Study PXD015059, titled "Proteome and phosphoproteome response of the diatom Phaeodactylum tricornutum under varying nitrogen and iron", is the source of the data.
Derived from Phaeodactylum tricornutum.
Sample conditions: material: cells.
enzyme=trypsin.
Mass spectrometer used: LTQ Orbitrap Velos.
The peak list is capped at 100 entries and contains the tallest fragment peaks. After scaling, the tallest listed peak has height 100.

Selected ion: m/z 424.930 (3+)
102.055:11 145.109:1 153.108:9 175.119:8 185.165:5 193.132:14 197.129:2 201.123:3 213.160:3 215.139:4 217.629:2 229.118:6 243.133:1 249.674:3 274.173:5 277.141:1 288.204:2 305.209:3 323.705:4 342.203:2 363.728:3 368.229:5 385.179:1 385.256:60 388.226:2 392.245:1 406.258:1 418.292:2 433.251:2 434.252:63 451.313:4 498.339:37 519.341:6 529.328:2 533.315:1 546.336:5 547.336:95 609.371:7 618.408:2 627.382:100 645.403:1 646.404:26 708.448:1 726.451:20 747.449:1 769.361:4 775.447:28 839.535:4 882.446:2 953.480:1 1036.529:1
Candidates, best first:
1. [iTRAQ8plex]-ELVELPLR (0.99)
Mods: an iTRAQ 8-plex tag on the N-terminus; Calculated monoisotopic mass: 1271.7756 Da; Bond coverage: 7 of 7; From protein: Cell division cycle protein 48 (sCdc48, B7G1T3); Protein positions: 345-352; Organism: Phaeodactylum tricornutum; Neutral mass: 1271.768 Da
Fragment assignments: 175.119 is y1, 288.204 is y2, 385.256 is y3, 193.132 is y3 2+, 498.339 is y4, 249.674 is y4 2+, 627.382 is y5, 726.451 is y6, 363.728 is y6 2+, 839.535 is y7, 434.252 is b1, 547.336 is b2, 646.404 is b3, 775.447 is b4, 368.229 is y3-NH3, 609.371 is y5-H2O, 708.448 is y6-H2O, 529.328 is b2-H2O, 406.258 is a1, 519.341 is a2, 618.408 is a3, 185.165 is internal-LV-CO, 201.123 is internal-VE-CO, 213.160 is internal-LV, 215.139 is internal-EL-CO, 229.118 is internal-VE, 243.133 is internal-EL, 342.203 is internal-LVE, 102.055 is immonium E